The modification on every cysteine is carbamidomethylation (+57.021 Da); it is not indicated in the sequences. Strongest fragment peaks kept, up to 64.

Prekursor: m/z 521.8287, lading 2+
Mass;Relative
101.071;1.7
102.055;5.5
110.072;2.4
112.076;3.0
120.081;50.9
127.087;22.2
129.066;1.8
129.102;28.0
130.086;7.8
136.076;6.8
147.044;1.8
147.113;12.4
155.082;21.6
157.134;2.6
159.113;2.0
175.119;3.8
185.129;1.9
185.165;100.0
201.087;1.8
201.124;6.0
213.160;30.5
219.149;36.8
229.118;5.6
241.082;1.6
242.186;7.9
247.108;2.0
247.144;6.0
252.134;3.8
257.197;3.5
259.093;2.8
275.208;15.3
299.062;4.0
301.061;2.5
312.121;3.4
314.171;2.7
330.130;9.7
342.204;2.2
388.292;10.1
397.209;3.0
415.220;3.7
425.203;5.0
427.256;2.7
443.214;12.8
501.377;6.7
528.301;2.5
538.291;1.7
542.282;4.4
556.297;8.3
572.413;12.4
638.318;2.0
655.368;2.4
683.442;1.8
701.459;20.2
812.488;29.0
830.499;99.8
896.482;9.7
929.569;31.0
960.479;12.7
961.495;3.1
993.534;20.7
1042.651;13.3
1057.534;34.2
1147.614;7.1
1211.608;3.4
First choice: LVEEALLKK 99%
Formula: C48H87N11O14 | Calculated mass: 1041.6434 Da | Precursor error: -0.5 ppm | Share of listed intensity explained: 63% | Protein match: Variant surface glycoprotein MITAT 1.2 (P26332) | Measured neutral mass: 1041.643 Da | Order taken from the database: none
Marked peaks: 147.113 y1; 275.208 y2; 388.292 y3; 501.377 y4; 572.413 y5; 701.459 y6; 830.499 y7; 929.569 y8; 213.160 b2; 342.204 b3; 542.282 b5; 655.368 b6; 129.102 y1-H2O; 130.086 y1-NH3; 257.197 y2-H2O; 683.442 y6-H2O; 812.488 y7-H2O; 185.165 a2; 1042.651 parent; 157.134 internal AL-CO; 185.129 internal AL; 201.087 internal EA; 201.124 internal VE-CO; 229.118 internal VE; 241.082 internal EE-H2O; 242.186 internal LK; 259.093 internal EE; 312.121 internal EEA-H2O; 314.171 internal EAL; 330.130 internal EEA; 427.256 internal EALL; 443.214 internal EEAL; 102.055 E immonium

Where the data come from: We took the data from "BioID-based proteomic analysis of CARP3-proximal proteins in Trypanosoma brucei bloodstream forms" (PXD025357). The sample analysed here came from Trypanosoma brucei. The sample: material: cells; time: bloodstream form. Proteins were cut into peptides with trypsin. The experiment used Q Exactive as its mass spectrometer. The software merged each recognised isotope cluster into one peak at charge 1.